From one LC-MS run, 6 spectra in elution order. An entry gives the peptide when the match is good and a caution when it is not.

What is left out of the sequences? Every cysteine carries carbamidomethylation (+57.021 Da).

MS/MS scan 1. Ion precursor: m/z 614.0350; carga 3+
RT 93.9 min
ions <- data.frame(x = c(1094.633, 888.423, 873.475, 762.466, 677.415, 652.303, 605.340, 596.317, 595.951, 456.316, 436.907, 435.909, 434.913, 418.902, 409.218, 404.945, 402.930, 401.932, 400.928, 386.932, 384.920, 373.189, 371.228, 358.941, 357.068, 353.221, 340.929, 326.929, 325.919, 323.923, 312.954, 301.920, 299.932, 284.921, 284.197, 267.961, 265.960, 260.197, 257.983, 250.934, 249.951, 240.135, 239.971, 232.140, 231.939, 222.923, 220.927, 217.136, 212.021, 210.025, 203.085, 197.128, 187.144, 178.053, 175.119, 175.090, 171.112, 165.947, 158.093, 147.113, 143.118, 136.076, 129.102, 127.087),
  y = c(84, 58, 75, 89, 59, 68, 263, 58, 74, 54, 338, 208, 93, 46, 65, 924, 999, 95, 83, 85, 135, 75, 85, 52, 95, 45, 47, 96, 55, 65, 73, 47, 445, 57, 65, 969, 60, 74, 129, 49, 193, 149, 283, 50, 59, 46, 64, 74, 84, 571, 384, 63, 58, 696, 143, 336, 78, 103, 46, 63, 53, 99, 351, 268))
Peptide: AMIGIISGGGRIEKPVLK as its M+1 isotope
How sure: 0.80
Peak annotations: 129.10: y1-H2O, 147.11: y1, 175.09: a2, 203.09: b2, 260.20: y2, 284.20: y5-NH3^2, 373.19: b4, 456.32: y4, 677.42: y13^2, 762.47: y15^2

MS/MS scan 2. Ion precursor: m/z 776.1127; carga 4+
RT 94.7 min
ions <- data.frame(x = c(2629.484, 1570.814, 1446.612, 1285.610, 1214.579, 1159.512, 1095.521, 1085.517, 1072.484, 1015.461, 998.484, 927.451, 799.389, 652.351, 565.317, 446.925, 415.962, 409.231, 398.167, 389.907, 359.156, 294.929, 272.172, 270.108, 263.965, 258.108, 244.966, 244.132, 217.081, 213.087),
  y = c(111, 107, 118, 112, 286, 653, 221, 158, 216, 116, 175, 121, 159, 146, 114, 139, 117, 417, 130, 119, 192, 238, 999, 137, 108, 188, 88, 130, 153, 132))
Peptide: AGGPDTERTLSEANATAADISGSEM[Oxidation]SGVHPR as its M+1 isotope
How sure: 0.90
Mods: oxidation on M25
Protein: Uncharacterized protein (LtaPh_0503500, A0A640K7X8)
Peak annotations: 213.09: int(PD), 217.08: int(DT), 258.11: int(AAD), 270.11: int(GPD), 272.17: y2, 359.16: int(TAAD), 398.17: b5, 409.23: y3, 565.32: y5, 652.35: y6, 799.39: y7, 998.48: b10, 1015.46: y9, 1072.48: y10, 1085.52: b11, 1095.52: y11-CH4SO, 1159.51: y11, 1214.58: b12, 1285.61: b13

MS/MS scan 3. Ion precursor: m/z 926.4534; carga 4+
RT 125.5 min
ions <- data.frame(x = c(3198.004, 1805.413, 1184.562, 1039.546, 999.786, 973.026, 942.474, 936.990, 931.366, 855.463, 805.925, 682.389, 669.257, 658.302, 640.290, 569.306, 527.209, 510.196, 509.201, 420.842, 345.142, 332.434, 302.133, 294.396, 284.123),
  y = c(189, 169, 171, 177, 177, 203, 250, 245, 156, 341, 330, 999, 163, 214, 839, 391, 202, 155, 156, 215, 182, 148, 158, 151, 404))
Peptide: EATENLAVLRDDSDNDAYVLSTNRLEDLPPAER as its M+1 isotope
How sure: 0.90
Mods: none
Protein: Uncharacterized protein (LtaPh_3658400, A0A640L1K6)
Peak annotations: 284.12: b3-H2O, 302.13: b3, 345.14: int(TEN), 527.21: b5-H2O, 569.31: y5, 640.29: b6-H2O, 658.30: b6, 682.39: y6, 805.93: y14^2, 855.46: y15^2, 936.99: y16^2, 1039.55: y9

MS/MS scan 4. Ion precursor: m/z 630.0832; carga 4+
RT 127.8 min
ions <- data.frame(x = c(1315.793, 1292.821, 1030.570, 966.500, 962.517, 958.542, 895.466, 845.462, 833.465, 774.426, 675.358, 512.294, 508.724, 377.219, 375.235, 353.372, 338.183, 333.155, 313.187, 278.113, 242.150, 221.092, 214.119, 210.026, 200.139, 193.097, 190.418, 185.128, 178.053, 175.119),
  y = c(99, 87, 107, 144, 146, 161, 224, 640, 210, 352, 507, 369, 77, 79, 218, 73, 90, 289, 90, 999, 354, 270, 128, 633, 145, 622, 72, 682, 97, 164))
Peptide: AIGYGMPAARVDGLDALAVYHTVR as its M+1 isotope
How sure: 0.90
Mods: none
Protein: 2-oxoisovalerate dehydrogenase subunit alpha (LtaPh_2116300, A0A640KG17)
Peak annotations: 175.12: y1, 185.13: b2, 193.10: int(GY-CO), 221.09: int(GY), 242.15: b3, 278.11: int(GYG), 338.18: y5^2, 375.24: y3, 512.29: y4, 675.36: y5, 774.43: y6, 845.46: y7, 958.54: y8, 962.52: y18^2

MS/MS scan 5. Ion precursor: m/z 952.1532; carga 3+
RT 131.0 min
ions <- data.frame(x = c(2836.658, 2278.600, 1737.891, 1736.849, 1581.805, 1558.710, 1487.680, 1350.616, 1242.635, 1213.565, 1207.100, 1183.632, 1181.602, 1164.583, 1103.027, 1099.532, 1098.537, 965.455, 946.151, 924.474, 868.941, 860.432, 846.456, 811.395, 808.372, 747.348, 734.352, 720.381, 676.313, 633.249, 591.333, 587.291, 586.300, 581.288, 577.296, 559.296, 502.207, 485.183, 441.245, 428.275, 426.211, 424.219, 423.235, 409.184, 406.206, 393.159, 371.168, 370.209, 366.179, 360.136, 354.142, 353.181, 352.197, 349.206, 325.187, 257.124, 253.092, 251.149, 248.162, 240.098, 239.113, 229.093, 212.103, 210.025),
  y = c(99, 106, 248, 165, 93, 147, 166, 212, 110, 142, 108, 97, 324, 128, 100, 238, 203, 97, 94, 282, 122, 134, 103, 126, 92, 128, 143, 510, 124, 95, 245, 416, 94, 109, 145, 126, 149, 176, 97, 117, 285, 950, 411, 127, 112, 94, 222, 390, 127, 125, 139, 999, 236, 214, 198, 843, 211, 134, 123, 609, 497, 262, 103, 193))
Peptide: QQLAYFLHDPLMVDKAFDEYPRR as its M+2 isotope
How sure: 0.90
Mods: none
Protein: 50s ribosomal protein L17, putative (LtaPh_1601600, A0A640KIQ7)
Peak annotations: 239.11: b2-H2O, 240.10: b2-NH3, 251.15: int(LH), 253.09: int(HD), 257.12: b2, 352.20: b3-H2O, 353.18: b3-NH3, 366.18: int(LHD), 370.21: b3, 423.24: b4-H2O, 424.22: b4-NH3, 428.28: y3, 441.25: b4, 586.30: b5-H2O, 587.29: b5-NH3, 591.33: y4, 720.38: y5, 734.35: b6-NH3, 846.46: b7-H2O, 860.43: y14-NH3^2, 868.94: y14^2, 965.46: y7-NH3, 1098.54: b9-H2O, 1099.53: b9-NH3, 1164.58: y9-NH3, 1181.60: y9, 1736.85: y14

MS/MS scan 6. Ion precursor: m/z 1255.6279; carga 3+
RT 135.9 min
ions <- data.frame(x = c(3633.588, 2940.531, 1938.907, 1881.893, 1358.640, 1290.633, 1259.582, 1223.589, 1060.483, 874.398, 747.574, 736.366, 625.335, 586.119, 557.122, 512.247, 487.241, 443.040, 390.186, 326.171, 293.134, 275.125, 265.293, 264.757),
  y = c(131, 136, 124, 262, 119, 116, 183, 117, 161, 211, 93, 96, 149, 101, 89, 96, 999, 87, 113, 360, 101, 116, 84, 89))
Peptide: QIPVEWLSATADHKPVSTMALEVAQWSWNPPHH as its M+2 isotope
How sure: 0.60
Peak annotations: 275.13: y2-H2O, 293.13: y2, 326.17: int(PVE), 390.19: y3, 487.24: y4, 625.34: int(PVEWL), 736.37: b6-NH3, 874.40: y7, 1060.48: y8, 1259.58: y10, 1358.64: y11

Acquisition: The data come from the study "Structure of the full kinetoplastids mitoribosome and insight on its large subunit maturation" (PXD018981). The study covers Leishmania tarentolae and Trypanosoma cruzi cruzi. The enzyme used for digestion was trypsin. Fragmentation was carried out by HCD, with Q Exactive as the instrument.